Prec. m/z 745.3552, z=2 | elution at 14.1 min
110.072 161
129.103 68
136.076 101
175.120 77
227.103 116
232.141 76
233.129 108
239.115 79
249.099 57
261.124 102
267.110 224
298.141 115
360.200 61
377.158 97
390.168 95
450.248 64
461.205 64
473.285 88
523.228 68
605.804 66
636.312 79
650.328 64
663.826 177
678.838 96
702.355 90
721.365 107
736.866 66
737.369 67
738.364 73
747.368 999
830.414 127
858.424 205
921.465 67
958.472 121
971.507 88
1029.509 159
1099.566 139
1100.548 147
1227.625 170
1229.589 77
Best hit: YPEAAQQNDIQGR (0.99)
Chemical formula: C62H96N20O23
Theoretical neutral mass: 1488.6957 Da
Bonds covered: 11 of 12
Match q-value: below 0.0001
Measured neutral mass: 1488.696 Da
Fragment ions: 136.08 [imm. Y] | 175.12 [y1] | 232.14 [y2] | 233.13 [a2] | 261.12 [b2] | 298.14 [PEA internal] | 360.20 [y3] | 390.17 [b3] | 461.21 [b4] | 473.29 [y4] | 663.83 [y12++] | 702.36 [y6] | 830.41 [y7] | 958.47 [y8] | 1029.51 [y9] | 1100.55 [y10] | 1229.59 [y11]

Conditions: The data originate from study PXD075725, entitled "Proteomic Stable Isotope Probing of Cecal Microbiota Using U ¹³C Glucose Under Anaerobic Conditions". Conditions of this sample: organism: mouse cecal microbiota; treatment: 100% U-13C glucose labelling; medium: deoxygenated M9 medium with 0.3 g/L sodium thioglycolate; setting: anaerobic incubation. Digestion was done with trypsin. The peptide ions were fragmented by HCD; the mass spectrometer was Orbitrap Fusion Lumos.